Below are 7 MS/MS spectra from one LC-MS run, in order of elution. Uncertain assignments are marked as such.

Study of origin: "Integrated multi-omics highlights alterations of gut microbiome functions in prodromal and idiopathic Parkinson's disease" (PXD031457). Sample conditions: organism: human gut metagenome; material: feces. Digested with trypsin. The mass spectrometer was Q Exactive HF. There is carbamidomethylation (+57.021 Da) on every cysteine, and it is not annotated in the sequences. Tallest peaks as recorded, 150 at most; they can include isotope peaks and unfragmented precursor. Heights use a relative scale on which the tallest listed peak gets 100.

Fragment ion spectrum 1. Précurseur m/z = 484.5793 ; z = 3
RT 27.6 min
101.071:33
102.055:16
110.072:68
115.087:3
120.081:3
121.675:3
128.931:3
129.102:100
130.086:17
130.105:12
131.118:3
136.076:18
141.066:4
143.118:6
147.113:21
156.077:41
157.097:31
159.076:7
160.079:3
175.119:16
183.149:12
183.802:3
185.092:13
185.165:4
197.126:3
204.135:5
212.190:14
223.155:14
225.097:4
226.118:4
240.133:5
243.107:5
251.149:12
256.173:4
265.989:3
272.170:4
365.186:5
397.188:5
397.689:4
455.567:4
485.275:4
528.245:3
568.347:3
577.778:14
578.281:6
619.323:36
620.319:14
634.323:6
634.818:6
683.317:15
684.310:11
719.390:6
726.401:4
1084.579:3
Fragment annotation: -
Rank 1: unassigned

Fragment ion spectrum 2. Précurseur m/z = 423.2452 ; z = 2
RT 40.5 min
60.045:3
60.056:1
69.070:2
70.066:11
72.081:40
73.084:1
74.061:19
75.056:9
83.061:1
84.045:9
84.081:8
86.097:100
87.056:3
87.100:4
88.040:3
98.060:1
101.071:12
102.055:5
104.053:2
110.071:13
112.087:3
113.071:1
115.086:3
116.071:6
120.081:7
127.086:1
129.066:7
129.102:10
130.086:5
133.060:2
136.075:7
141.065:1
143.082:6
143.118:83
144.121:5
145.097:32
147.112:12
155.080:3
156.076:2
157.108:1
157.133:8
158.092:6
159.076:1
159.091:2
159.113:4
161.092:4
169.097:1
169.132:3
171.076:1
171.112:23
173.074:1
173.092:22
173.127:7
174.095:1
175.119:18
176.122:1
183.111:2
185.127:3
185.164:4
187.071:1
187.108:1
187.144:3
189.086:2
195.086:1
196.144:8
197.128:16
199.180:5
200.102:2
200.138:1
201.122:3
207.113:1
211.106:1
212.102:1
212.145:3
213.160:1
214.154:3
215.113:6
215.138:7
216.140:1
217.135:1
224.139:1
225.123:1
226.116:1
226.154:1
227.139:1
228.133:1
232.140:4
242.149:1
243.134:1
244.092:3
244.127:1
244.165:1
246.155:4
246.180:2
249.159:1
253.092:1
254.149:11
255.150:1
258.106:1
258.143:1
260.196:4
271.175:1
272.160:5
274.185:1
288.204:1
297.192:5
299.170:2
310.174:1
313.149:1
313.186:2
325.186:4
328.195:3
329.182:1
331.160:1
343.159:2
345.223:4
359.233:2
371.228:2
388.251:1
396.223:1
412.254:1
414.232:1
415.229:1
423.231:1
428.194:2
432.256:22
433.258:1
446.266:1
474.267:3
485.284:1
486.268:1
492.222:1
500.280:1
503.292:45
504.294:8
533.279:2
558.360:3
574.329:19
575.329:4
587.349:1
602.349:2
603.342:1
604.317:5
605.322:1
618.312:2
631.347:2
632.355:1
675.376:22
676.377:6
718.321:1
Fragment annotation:
175.119 → y(1) +R
232.140 → y(2) +G
345.223 → y(3) +L
432.256 → y(4) +S
503.292 → y(5) +A
574.329 → y(6) +A
675.376 → y(7) +T
171.112 → b(2) +GI
272.160 → b(3) +T
414.232 → b(5) +AA
157.108 → y(1)-H2O
158.092 → y(1)-NH3
215.113 → y(2)-NH3
328.195 → y(3)-NH3
415.229 → y(4)-NH3
485.284 → y(5)-H2O
486.268 → y(5)-NH3
254.149 → b(3)-H2O
325.186 → b(4)-H2O
396.223 → b(5)-H2O
143.118 → a(2)
244.165 → a(3)
115.086 → int. AA-CO
141.065 → int. AS-H2O
143.082 → int. AA
145.097 → int. TA-CO
155.080 → int. TA-H2O
159.076 → int. AS
173.092 → int. TA
173.127 → int. SL-CO
183.111 → int. SL-H2O
187.144 → int. IT-CO
197.128 → int. IT-H2O
201.122 → int. SL
215.138 → int. IT
226.116 → int. TAA-H2O
244.127 → int. TAA
258.143 → int. SLG
329.182 → int. ASLG
331.160 → int. TAAS
60.045 → imm(S)
74.061 → imm(T)
86.097 → imm(L/I)
112.087 → imm(R-NH3)
87.100 → imm(L/I) isotope
144.121 → a(2) isotope
174.095 → int. TA isotope
176.122 → y(1) isotope
216.140 → int. IT isotope
433.258 → y(4) isotope
504.294 → y(5) isotope
575.329 → y(6) isotope
676.377 → y(7) isotope
Rank 1: GITAASLGR
Certainty: 0.98
Theoretical neutral mass: 844.4767 Da | Mass error: -1.0 ppm | Share of listed intensity explained: 63% | Bond coverage: 7 of 8 | Order not fixed by the main ion series: G1-I2

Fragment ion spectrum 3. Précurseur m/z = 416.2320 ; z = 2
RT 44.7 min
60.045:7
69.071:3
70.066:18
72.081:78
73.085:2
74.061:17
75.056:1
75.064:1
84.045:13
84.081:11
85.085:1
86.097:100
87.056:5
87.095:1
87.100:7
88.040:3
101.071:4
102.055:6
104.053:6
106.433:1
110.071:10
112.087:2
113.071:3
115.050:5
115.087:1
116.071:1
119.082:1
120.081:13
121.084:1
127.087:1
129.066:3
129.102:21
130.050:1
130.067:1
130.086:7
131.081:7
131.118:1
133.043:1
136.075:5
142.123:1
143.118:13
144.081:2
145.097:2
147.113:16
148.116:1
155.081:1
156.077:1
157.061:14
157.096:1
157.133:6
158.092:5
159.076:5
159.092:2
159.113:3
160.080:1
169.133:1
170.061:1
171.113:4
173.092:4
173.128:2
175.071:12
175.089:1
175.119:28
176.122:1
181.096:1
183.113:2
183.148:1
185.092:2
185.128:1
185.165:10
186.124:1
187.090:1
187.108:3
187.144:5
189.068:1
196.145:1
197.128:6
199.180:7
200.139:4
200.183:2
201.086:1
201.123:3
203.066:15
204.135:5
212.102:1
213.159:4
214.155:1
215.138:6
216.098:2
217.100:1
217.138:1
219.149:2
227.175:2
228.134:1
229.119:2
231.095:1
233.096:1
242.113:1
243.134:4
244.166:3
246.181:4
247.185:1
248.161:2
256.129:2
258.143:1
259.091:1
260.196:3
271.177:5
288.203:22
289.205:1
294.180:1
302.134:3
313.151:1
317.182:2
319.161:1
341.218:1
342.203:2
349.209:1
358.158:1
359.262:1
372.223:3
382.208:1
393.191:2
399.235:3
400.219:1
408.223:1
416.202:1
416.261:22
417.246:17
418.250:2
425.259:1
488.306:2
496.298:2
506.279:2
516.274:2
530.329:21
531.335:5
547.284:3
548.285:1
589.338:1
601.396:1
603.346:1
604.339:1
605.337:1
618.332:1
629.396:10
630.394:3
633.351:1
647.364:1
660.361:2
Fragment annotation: -
Rank 1: no peptide assigned

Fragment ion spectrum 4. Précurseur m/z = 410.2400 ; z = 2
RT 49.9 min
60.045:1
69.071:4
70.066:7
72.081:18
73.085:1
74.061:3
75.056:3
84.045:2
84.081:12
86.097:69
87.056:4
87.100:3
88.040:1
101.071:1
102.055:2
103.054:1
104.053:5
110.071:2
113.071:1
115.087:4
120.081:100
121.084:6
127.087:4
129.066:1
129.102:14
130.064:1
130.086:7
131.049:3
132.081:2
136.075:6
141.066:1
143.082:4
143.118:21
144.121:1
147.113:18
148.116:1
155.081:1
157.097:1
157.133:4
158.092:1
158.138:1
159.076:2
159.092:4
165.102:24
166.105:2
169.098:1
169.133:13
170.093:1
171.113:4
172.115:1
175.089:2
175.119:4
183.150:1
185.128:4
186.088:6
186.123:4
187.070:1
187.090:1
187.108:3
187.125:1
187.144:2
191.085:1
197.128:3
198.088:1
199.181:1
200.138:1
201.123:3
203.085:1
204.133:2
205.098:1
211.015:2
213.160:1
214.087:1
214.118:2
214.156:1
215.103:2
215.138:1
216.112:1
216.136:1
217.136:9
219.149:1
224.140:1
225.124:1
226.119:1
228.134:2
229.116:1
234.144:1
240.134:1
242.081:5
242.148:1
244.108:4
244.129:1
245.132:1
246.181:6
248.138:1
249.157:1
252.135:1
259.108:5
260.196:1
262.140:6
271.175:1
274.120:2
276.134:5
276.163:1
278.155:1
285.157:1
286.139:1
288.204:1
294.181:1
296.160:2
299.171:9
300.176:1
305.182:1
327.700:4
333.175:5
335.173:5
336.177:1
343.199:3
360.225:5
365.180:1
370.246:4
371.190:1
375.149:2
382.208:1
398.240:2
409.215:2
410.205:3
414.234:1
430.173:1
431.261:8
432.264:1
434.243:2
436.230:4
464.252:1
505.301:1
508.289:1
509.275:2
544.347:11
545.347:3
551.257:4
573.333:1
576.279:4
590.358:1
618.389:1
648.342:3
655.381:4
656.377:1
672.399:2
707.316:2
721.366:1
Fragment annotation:
147.113 → y(1) +K
246.181 → y(2) +V
360.225 → y(3) +N
431.261 → y(4) +A
216.136 → y(4)++
544.347 → y(5) +L
672.399 → y(6) +Q
276.134 → b(2) +FQ
129.102 → y(1)-H2O
130.086 → y(1)-NH3
343.199 → y(3)-NH3
414.234 → y(4)-NH3
655.381 → y(6)-NH3
259.108 → b(2)-NH3
248.138 → a(2)
157.133 → int. LA-CO
158.092 → int. AN-CO
185.128 → int. LA
186.088 → int. AN
186.123 → int. NV-CO
214.118 → int. NV
214.156 → int. QL-CO
242.148 → int. QL
285.157 → int. ANV
299.171 → int. LAN
398.240 → int. LANV
72.081 → imm(V)
84.045 → imm(Q-NH3)
84.081 → imm(K-NH3)
86.097 → imm(L/I)
87.056 → imm(N)
101.071 → imm(Q)
120.081 → imm(F)
73.085 → imm(V) isotope
87.100 → imm(L/I) isotope
121.084 → imm(F) isotope
148.116 → y(1) isotope
158.138 → int. LA-CO isotope
187.090 → int. AN isotope
300.176 → int. LAN isotope
432.264 → y(4) isotope
545.347 → y(5) isotope
Rank 1: FQLANVK
Certainty: 0.95
Theoretical neutral mass: 818.4650 Da | Mass error: +0.5 ppm | Share of listed intensity explained: 57% | Bond coverage: 6 of 6 | Order not fixed by the main ion series: none

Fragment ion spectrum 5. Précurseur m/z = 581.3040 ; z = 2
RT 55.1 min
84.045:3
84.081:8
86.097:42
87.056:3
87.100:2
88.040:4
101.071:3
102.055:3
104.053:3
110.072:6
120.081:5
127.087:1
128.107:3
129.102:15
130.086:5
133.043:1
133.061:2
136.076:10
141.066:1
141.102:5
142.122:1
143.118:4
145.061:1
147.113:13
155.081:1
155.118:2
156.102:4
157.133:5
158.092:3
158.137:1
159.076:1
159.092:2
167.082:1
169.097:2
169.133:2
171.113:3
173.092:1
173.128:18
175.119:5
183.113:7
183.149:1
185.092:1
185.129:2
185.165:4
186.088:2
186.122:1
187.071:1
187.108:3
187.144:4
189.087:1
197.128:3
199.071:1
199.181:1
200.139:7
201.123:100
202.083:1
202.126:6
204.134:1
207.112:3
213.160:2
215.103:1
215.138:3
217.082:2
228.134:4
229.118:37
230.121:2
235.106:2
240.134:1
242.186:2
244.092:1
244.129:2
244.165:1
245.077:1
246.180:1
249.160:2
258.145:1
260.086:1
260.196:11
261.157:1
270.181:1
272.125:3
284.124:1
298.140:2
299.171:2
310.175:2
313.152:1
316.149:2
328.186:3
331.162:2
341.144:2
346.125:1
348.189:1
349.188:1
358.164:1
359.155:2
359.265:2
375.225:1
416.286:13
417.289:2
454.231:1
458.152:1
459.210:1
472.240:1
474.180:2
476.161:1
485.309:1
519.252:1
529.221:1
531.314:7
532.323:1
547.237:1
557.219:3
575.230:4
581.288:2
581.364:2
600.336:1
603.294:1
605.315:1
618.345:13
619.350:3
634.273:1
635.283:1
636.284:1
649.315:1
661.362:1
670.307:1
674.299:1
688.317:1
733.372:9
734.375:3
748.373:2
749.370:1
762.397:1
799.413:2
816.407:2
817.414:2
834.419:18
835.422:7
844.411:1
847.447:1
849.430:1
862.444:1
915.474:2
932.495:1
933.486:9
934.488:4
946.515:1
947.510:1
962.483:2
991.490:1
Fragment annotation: -
Rank 1: no reliable match

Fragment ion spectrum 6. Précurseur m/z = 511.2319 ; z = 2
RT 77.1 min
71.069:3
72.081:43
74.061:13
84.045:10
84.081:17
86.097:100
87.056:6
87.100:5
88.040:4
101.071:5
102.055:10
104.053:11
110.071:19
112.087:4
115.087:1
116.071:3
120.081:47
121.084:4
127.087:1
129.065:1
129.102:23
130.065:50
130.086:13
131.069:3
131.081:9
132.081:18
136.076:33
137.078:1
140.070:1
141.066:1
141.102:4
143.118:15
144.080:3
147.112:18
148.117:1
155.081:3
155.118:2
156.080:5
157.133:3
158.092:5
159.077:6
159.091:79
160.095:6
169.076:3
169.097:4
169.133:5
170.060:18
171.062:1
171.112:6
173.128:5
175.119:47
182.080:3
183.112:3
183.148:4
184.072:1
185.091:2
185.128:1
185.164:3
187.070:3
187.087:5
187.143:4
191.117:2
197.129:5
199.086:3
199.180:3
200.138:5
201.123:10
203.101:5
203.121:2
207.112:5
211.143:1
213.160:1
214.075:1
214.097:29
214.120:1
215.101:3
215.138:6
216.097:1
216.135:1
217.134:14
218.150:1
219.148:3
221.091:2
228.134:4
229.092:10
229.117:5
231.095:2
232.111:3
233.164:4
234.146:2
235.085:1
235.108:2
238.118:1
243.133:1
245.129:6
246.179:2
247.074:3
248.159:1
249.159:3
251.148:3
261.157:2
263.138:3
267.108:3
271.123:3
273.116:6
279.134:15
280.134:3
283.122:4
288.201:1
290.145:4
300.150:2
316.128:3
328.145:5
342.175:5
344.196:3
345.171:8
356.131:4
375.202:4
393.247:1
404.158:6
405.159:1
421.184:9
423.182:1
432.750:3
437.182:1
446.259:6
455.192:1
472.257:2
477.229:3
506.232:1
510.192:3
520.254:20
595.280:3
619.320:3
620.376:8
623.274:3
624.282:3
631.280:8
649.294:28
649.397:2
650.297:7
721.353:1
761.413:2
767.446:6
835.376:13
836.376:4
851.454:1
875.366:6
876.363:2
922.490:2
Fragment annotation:
175.119 → y(1) +R
290.145 → y(2) +D
421.184 → y(3) +M
520.254 → y(4) +V
649.294 → y(5) +E
835.376 → y(6) +W
158.092 → y(1)-NH3
273.116 → y(2)-NH3
404.158 → y(3)-NH3
631.280 → y(5)-H2O
345.171 → a(2)
72.081 → imm(V)
84.045 → imm(E-H2O)
88.040 → imm(D)
102.055 → imm(E)
104.053 → imm(M)
112.087 → imm(R-NH3)
159.091 → imm(W)
160.095 → imm(W) isotope
405.159 → y(3)-NH3 isotope
650.297 → y(5) isotope
836.376 → y(6) isotope
Rank 1: WWEVMDR
Certainty: 0.95
Theoretical neutral mass: 1020.4487 Da | Mass error: +0.5 ppm | Share of listed intensity explained: 29% | Bond coverage: 6 of 6 | Order not fixed by the main ion series: none

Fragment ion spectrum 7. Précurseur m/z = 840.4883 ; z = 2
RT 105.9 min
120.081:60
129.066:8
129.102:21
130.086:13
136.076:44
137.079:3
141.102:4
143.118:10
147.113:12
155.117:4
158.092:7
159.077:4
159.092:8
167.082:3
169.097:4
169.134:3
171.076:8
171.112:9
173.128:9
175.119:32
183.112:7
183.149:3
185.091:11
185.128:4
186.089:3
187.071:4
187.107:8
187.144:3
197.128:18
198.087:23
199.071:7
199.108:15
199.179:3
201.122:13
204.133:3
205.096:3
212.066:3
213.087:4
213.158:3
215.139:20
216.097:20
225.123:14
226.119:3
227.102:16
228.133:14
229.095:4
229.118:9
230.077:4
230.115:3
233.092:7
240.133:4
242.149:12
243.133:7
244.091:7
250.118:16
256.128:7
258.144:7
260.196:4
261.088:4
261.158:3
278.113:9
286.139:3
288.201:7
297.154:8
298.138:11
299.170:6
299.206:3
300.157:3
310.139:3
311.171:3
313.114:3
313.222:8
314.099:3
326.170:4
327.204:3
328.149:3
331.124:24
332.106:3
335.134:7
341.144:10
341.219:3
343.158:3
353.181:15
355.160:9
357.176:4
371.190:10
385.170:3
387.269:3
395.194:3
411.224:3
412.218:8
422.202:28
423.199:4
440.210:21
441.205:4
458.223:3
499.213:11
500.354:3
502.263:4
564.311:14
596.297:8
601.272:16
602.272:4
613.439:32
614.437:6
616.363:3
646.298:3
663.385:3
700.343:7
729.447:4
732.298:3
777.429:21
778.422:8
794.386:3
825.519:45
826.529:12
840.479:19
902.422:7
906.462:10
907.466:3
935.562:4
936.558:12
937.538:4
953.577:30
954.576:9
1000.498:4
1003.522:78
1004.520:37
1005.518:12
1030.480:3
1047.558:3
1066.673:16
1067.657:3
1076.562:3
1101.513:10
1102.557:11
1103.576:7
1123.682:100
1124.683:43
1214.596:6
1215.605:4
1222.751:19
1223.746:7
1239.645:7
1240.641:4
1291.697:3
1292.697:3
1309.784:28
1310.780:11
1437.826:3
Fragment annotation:
175.119 → y(1) +R
288.201 → y(2) +L
613.439 → y(5) +VLI
825.519 → y(7) +PD
953.577 → y(8) +Q
1123.682 → y(10) +GI
1222.751 → y(11) +V
1309.784 → y(12) +S
243.133 → b(2) +EL
371.190 → b(3) +Q
458.223 → b(4) +S
158.092 → y(1)-NH3
935.562 → y(8)-H2O
936.558 → y(8)-NH3
225.123 → b(2)-H2O
353.181 → b(3)-H2O
440.210 → b(4)-H2O
215.139 → a(2)
299.170 → int. GIQ
341.144 → int. QPD
614.437 → y(5) isotope
826.529 → y(7) isotope
954.576 → y(8) isotope
1124.683 → y(10) isotope
1223.746 → y(11) isotope
1310.780 → y(12) isotope
Rank 1: ELQSVGIQPDVLILR
Certainty: 0.65
Lower-ranked matches: ELQSVGIQPDILVLR (0.20)